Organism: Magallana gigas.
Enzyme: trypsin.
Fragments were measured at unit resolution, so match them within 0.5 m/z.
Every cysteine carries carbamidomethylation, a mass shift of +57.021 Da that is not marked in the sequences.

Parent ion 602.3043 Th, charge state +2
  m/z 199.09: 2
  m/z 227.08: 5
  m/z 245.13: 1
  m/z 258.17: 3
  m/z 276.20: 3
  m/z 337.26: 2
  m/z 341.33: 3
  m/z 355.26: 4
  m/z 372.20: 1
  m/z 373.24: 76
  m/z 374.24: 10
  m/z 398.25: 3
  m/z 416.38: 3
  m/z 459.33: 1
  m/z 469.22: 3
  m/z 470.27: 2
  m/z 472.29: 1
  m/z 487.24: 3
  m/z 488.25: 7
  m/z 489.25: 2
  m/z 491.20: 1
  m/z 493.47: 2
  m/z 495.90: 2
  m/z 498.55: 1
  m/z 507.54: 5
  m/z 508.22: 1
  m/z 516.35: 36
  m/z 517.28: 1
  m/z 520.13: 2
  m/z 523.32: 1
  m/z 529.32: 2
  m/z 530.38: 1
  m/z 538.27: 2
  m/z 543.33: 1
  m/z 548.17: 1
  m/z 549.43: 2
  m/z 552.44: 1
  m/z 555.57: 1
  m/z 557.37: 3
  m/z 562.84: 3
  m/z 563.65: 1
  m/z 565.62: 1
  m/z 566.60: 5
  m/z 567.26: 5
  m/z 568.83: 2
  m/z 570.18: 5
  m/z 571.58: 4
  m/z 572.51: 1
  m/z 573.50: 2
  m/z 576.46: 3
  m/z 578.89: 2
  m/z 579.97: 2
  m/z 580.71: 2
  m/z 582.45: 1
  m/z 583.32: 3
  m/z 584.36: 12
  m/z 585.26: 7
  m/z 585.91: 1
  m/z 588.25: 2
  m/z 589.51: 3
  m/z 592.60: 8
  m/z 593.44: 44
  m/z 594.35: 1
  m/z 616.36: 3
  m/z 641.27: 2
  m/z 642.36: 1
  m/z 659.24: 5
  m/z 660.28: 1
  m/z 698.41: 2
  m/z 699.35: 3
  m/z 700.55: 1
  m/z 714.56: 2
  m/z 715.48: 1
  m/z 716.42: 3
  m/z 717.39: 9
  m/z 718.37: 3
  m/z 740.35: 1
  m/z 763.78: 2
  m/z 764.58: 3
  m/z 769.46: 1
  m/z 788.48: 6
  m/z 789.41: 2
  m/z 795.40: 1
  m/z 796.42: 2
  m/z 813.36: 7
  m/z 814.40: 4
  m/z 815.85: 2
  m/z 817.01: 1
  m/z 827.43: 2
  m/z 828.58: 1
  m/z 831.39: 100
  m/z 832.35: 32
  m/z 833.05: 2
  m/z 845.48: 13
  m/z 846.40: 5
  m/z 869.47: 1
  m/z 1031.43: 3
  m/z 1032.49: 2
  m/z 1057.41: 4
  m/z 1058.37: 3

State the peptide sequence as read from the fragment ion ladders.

The precursor has m/z 602.3043 and charge 2+, which gives a neutral mass of 1202.594 Da.

From a start of water plus a proton (19.018), the y ions read from the C-terminal end:
y2 276.20: +257.18 = perhaps A + W, or C(+57.02) + P, or E + K/Q, or R + T (order unknown)
y3 373.24: +97.04 = P
y4 488.25: +115.01 = D
y5 616.36: +128.11 = K/Q
y6 717.39: +101.03 = T
y7 788.48: +71.09 = A
y8 845.48: +57.00 = G
y9 1031.43: +185.95 = W
Subtracting the last y ion from MH+: 172.17 = perhaps A + T, or D + G (order unknown)

Beginning at a proton (1.007), read the b ions from the N-terminus:
b ion 487.24: +486.23 = residues left unassigned
b ion 588.25: +101.01 = T
b ion 716.42: +128.17 = K/Q
b ion 831.39: +114.97 = D
b ion 1057.41: +226.02 = perhaps E + P, or L/I + L/I (order unknown)
Last b ion to whole peptide (MH+, less water): 128.18 = K/Q

b 1057.41 plus y 276.20 differs from the neutral mass plus two protons by 129.00 = E

Reading, N- to C-terminus: {172.17}WGAT(K/Q)DPE(K/Q) (unresolved stretches are given as masses).

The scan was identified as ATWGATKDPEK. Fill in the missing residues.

172.17 = AT (calculated 172.085)
Its calculated mass is 1202.593 Da, and the precursor gives 1202.594.

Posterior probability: 99%
Peak assignments:
276.20	y2
373.24	y3
488.25	y4
616.36	y5
717.39	y6
788.48	y7
845.48	y8
1031.43	y9
516.35	y9++
487.24	b5
588.25	b6
716.42	b7
831.39	b8
1057.41	b10
258.17	y2-H2O
355.26	y3-H2O
398.25	b4-H2O
469.22	b5-H2O
570.18	b6-H2O
813.36	b8-H2O
593.44	parent-H2O++
374.24	y3 13C
489.25	y4 13C
718.37	y6 13C
789.41	y7 13C
832.35	b8 13C
846.40	y8 13C
1032.49	y9 13C
1058.37	b10 13C